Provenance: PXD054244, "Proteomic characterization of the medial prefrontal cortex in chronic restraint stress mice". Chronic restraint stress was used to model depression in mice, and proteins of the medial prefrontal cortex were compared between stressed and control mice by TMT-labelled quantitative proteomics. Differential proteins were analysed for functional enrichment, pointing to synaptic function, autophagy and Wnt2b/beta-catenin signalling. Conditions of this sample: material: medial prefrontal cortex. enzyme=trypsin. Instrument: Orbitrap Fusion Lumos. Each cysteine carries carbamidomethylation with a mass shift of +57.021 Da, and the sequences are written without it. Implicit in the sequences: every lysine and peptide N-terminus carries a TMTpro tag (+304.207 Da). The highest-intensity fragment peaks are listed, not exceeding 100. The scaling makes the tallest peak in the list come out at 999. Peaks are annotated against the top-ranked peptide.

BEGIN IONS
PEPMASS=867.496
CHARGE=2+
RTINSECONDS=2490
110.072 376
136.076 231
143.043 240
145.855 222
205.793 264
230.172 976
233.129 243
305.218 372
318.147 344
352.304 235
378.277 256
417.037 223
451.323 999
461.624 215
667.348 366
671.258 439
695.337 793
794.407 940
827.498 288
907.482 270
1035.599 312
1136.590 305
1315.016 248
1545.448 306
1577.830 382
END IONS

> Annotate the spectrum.
y1 +K = 451.323 | y4 +QTF = 827.498 | b3 +TCE = 695.337 | b4 +V = 794.407 | b5 +L = 907.482 | b7 +QT = 1136.590 | a3 = 667.348 | cleaved tag = 305.218

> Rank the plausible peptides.
TCEVLQTFK
How sure: 0.99